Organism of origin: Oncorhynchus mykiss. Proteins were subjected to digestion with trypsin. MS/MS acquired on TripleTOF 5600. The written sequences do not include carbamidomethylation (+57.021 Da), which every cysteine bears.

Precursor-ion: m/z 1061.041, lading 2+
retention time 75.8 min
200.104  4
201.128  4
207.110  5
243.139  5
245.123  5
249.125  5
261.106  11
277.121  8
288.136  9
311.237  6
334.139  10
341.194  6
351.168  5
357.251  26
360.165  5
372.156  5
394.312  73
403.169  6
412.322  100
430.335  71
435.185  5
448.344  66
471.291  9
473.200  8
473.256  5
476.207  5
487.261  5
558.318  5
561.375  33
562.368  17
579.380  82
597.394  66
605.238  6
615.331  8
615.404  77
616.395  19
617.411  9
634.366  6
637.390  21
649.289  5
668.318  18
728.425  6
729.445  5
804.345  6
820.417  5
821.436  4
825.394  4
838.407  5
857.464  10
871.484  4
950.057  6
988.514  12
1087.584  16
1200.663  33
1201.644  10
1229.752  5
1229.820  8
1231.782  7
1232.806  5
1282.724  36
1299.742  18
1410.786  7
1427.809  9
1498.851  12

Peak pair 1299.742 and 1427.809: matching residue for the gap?
Observed 128.067, residue mass 128.059, matched to glutamine (Q).

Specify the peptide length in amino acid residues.
20 residues in total.

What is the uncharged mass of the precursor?
(m/z − 1.00728) × 2 = 2120.067 Da.

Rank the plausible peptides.
ASFEGMAQVIVMELGSNPLK
Posterior probability: 99%
Could also be: -

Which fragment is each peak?
357.251: y3
471.291: y4
558.318: y5
728.425: y7
857.464: y8
988.514: y9
1087.584: y10
1200.663: y11
1299.742: y12
1427.809: y13
1498.851: y14
435.185: b4
1282.724: y12-17
1410.786: y13-17
288.136: b3-18
605.238: b6-18
804.345: b8-18
334.139: internal FEG

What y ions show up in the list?
y3, y4, y5, y7, y8, y9, y10, y11, y12, y13 and y14.